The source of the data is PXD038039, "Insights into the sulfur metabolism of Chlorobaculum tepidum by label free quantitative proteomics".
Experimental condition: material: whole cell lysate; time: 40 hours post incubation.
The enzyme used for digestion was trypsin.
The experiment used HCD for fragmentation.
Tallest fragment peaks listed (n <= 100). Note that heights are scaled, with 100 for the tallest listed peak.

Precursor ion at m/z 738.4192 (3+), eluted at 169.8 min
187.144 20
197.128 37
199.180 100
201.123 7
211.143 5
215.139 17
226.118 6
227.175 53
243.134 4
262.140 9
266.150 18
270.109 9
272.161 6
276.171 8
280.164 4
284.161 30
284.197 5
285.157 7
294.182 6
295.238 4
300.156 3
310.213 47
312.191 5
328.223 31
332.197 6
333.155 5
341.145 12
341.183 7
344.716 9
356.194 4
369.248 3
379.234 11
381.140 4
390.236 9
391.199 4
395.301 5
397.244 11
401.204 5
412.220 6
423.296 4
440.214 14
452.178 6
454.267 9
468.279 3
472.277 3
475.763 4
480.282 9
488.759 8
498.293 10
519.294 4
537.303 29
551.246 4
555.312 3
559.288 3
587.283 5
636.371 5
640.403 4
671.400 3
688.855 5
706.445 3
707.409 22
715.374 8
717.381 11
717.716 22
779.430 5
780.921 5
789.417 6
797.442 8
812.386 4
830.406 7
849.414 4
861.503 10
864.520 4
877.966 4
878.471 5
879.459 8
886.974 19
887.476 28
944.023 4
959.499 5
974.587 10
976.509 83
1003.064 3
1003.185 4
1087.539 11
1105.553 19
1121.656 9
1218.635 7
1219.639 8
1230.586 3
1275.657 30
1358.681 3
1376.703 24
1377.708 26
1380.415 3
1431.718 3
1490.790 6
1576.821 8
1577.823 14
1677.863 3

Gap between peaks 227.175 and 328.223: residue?
The peaks are 101.048 apart, matching threonine (T) with residue mass 101.048.

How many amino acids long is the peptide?
21 amino acid residues.

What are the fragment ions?
262.140 = y2 +DK, 390.236 = y3 +K, 537.303 = y4 +F, 636.371 = y5 +V, 707.409 = y6 +A, 879.459 = y8 +GD, 976.509 = y9 +P, 488.759 = y9^2, 1105.553 = y10 +E, 1218.635 = y11 +L, 1275.657 = y12 +G, 1376.703 = y13 +T, 688.855 = y13^2, 1576.821 = y15 +SL, 886.974 = y17^2 +PV, 227.175 = b2 +II, 328.223 = b3 +T, 519.294 = y4-18, 1087.539 = y10-18, 877.966 = y17-18^2, 310.213 = b3-18, 423.296 = b4-18, 706.445 = b7-18, 199.180 = a2, 187.144 = internal-IT-28, 197.128 = internal-PV, 201.123 = internal-SL, 211.143 = internal-LP, 215.139 = internal-IT, 243.134 = internal-LE, 266.150 = internal-PVS-18, 270.109 = internal-PGD, 272.161 = internal-LTG, 276.171 = internal-FK, 284.161 = internal-PVS, 294.182 = internal-TLP-18, 300.156 = internal-GLE, 312.191 = internal-TLP, 341.145 = internal-PGDA, 391.199 = internal-FKD, 397.244 = internal-LPVS, 401.204 = internal-TGLE, 440.214 = internal-PGDAV, 498.293 = internal-PVSLT, 555.312 = internal-PVSLTG, 587.283 = internal-PGDAVF, 878.471 = y17-18^2 isotope, 887.476 = y17^2 isotope, 1219.639 = y11 isotope, 1377.708 = y13 isotope, 1577.823 = y15 isotope

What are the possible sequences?
IITLPVSLTGLEPGDAVFKDK
Confidence in the match: 99%
Alternatives: none

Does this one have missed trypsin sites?
The enzyme failed to cut after K19, giving a count of 1.

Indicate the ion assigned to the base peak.
The signal at m/z 199.180 is annotated a2: the first 2 residues (II), charge 1+, minus CO.

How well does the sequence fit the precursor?
The m/z should be 738.4191 in theory, so the error is +0.1 ppm.

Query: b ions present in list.
b2 and b3.